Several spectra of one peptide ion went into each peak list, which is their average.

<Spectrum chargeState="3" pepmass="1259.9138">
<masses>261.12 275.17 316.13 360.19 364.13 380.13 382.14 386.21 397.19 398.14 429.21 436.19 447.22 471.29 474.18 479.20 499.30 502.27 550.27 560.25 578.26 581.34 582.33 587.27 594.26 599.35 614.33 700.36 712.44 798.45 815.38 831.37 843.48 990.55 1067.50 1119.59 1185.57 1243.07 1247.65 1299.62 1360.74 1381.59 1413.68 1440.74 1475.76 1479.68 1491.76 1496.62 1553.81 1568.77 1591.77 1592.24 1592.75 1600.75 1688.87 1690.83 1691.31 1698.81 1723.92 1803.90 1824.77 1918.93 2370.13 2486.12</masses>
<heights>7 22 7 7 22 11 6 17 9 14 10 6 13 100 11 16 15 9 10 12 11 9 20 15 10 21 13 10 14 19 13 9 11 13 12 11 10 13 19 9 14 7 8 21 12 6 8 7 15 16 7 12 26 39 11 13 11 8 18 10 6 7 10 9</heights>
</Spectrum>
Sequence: YSMPVPMM(+15.99)NIIN(+0.98)GGEHADN(+0.98)NVDIQEFMIQPVGAK (50%); YSMPVPM(+15.99)MNIIN(+0.98)GGEHADN(+0.98)NVDIQEFMIQPVGAK (40%); YSMPVPMM(+15.99)NIIN(+0.98)GGEHADNN(+0.98)VDIQEFMIQPVGAK (10%)
Species: Escherichia coli
Labelled peaks for the first candidate:
y_3 275.17
y_5 471.29
y_6 599.35
y_7 712.44
y_8 843.48
y_9 990.55
y_10 1119.59
y_11 1247.65
y_12 1360.74
y_13 1475.76
y_15 1688.87
y_16 1803.90
y_17 1918.93
y_22 2370.13
y_22^2 1185.57
y_23^2 1243.07
y_24^2 1299.62
y_29^2 1600.75
y_31^2 1698.81
b_3 382.14
b_4 479.20
b_5 578.26
y_6-NH3 582.33
y_29-CH4SO^2 1568.77
y_29-NH3^2 1592.24
b_3-H2O 364.13
b_5-H2O 560.25
a_5 550.27
int(SMP) 316.13
y_29-NH3^2 M+1 1592.75

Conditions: The sample material stems from Escherichia coli. These are HCD spectra.